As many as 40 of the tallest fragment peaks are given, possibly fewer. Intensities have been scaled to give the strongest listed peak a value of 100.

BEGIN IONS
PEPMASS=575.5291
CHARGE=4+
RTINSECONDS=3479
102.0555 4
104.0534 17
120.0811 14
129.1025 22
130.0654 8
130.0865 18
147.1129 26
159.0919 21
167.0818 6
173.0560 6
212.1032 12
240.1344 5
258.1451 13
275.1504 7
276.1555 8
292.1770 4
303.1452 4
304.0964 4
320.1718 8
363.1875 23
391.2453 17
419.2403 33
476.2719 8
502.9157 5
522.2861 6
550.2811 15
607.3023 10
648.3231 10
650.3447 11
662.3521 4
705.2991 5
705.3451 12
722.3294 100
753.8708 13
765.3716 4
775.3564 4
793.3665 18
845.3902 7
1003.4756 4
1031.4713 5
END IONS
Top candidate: RYVMGDAPNFDRSQWLSEK
Conf.: 0.99
Modifications: none
Elemental formula: C101H151N29O31S
Intensity explained: 91%
Bond coverage: 13 of 18
Source protein: Glutathione S-transferase Mu 3 (Gstm3, P19639)
Protein positions: 32-50
Protein's organism: Mus musculus
Measured neutral mass: 2298.087 Da
Residues the ladder does not order: R1-Y2, F10-Q14
Peak assignments:
102.0555 immonium E
104.0534 immonium M
120.0811 immonium F
129.1025 y1-H2O
130.0865 y1-NH3
147.1129 y1
159.0919 immonium W
173.0560 int GD
212.1032 int PN
258.1451 y2-H2O
276.1555 y2
292.1770 a2
303.1452 b2-NH3
304.0964 int MGD
320.1718 b2
363.1875 y3
391.2453 a3
419.2403 b3
476.2719 y4
502.9157 y12+++
522.2861 a4
550.2811 b4
607.3023 b5
648.3231 y10++
662.3521 y5
705.2991 b6-NH3
705.3451 y11++
722.3294 b6
753.8708 y12++
765.3716 a7
775.3564 b7-H2O
793.3665 b7
1003.4756 b17-H2O++

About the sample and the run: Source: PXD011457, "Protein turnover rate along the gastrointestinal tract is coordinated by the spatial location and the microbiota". The sample originates from Mus musculus. Recorded for this sample: fraction: SAX fraction pH 3. Enzymatic digestion was performed using trypsin. The data were collected using HCD fragmentation.